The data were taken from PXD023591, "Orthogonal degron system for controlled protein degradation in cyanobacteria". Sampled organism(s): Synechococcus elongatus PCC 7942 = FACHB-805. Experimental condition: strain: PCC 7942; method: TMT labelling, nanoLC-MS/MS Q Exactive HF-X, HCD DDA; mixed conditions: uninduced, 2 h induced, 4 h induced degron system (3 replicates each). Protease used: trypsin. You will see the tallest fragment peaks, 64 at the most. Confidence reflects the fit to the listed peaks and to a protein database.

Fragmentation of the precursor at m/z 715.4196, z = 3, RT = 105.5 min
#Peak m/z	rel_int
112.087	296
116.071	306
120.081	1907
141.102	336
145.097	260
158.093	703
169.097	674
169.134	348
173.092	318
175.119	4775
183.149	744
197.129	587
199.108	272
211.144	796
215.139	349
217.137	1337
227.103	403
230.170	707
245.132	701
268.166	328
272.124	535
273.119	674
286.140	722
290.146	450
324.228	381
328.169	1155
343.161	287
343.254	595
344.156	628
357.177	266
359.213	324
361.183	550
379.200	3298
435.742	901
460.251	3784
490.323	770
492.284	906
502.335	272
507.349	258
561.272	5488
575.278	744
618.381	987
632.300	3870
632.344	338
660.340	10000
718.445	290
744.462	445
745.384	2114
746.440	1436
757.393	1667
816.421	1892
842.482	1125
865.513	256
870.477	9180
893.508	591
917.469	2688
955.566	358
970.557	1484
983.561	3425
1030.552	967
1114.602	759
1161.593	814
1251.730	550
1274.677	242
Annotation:
mz,ion
112.087,Imm-R-NH3
120.081,Imm-F
158.093,y1-NH3
175.119,y1
230.170,tag ion
343.254,b1
490.323,b2
502.335,y4
618.381,b3
718.445,a4
744.462,y6
746.440,b4
865.513,a5
893.508,b5
970.557,y8
1251.730,y11
Top hit: (+229.16)-LFQQFPALPELELTLR
ID confidence: near certain
Other possibilities: none in contention
Modified residues: a TMT 6/10/11-plex tag on the N-terminus; Molecular formula: C99[13C]4H163N22[15N]O26; Monoisotopic mass: 2143.2244 Da; Explained intensity: 19%; Bonds covered: 9 of 15; Organism: Synechococcus elongatus; Neutral mass: 2143.237 Da